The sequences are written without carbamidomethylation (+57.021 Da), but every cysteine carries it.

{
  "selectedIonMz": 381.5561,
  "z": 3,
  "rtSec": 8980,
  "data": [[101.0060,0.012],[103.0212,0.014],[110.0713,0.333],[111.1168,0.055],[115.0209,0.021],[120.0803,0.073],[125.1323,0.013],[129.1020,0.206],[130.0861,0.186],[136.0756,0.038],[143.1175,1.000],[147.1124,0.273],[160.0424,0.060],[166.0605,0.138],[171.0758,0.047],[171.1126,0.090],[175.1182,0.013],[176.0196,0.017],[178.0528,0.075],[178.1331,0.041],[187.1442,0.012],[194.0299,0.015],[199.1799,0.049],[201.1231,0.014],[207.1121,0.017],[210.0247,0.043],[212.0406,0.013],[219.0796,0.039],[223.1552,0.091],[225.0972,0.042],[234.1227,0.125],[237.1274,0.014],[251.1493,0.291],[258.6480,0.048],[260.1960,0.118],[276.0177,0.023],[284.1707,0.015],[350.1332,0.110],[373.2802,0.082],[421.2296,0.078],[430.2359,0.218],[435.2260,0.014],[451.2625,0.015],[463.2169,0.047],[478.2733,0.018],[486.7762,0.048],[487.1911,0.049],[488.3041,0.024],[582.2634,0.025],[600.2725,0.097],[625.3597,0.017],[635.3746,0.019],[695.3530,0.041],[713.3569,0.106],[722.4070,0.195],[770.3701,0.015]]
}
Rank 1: GLLHSFDLLK
How sure: secure
PTMs: none | Molecular formula: C54H87N13O14 | Theoretical neutral mass: 1141.6495 Da | Matched intensity: 74% | Bond coverage: 8 of 9 | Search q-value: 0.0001 | From protein: Eukaryotic translation initiation factor 2A (EIF2A, Q9BY44) | Protein positions: 68-77 | Organism: Homo sapiens | Residues the ladder does not order: G1-L2
Assignments:
110.0713 H immonium
120.0803 F immonium
129.1020 y1-H2O
130.0861 y1-NH3
143.1175 a2
147.1124 y1
171.1126 b2
187.1442 y3(2+)
223.1552 int. LH-CO
225.0972 int. HS
251.1493 int. LH
260.1960 y2
350.1332 int. SFD
373.2802 y3
421.2296 y7-H2O(2+)
430.2359 y7(2+)
451.2625 int. LLHS
463.2169 int. SFDL
486.7762 y8(2+)
487.1911 int. HSFD
488.3041 y4
635.3746 y5
722.4070 y6

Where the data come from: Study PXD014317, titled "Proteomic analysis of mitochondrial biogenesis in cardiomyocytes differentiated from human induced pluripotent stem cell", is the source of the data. Species in the dataset: Homo sapiens and Mus musculus. Experimental condition: material: iPSC-derived cardiomyocytes; time: day 13 of differentiation; extract: mitochondria-enriched protein extract. Protease used: trypsin. Data acquired on Q Exactive.